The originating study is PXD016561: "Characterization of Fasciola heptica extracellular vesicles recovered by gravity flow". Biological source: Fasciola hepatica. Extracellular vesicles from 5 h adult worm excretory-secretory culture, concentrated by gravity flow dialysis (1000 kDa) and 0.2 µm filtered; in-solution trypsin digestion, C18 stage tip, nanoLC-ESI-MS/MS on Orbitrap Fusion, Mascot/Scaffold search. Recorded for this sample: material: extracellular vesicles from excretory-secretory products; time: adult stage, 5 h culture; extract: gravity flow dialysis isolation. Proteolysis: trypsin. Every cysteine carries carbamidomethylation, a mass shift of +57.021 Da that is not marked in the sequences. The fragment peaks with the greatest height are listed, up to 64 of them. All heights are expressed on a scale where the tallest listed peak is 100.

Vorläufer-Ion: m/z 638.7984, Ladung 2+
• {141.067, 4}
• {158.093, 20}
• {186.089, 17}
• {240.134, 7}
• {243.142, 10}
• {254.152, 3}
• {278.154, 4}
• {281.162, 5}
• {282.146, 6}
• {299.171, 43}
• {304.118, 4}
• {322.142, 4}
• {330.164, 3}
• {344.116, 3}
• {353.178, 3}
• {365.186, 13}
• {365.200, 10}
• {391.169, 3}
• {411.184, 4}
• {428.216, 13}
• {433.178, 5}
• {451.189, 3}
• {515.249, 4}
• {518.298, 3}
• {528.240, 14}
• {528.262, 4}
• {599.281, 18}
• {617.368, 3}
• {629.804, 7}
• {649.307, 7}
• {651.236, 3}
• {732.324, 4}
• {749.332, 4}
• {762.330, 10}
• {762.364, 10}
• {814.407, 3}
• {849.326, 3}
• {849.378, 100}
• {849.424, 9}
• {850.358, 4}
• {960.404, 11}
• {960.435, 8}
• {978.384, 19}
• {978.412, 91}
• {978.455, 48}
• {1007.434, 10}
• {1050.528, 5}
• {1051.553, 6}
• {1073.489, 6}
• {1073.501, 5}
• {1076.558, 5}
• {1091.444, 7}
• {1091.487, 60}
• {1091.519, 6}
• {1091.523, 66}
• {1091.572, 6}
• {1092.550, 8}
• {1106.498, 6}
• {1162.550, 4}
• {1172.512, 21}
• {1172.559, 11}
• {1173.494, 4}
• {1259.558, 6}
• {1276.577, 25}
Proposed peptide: NALESYAYSMK [near certain]
Modified residues: none
Monoisotopic mass: 1275.5805 Da
Mass error: +1.3 ppm
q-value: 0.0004
Source protein: Heat shock protein 70 (HSP70, B1NI98)
Residues: 537-547
Species: Fasciola hepatica
Neutral mass: 1275.582 Da
Fragment ions: {"y2": 278.154, "y3": 365.186, "y4": 528.240, "y5": 599.281, "y6": 762.364, "y7": 849.378, "y8": 978.412, "y9": 1091.519, "y10": 1162.550, "b2": 186.089, "b3": 299.171, "b4": 428.216, "b5": 515.249, "b7": 749.332, "y8-H2O": 960.404, "y9-H2O": 1073.501, "b3-H2O": 281.162, "b3-NH3": 282.146, "b4-NH3": 411.184, "b7-NH3": 732.324, "a2": 158.093, "parent-H2O 2+": 629.804, "int SYA": 322.142, "int LES": 330.164}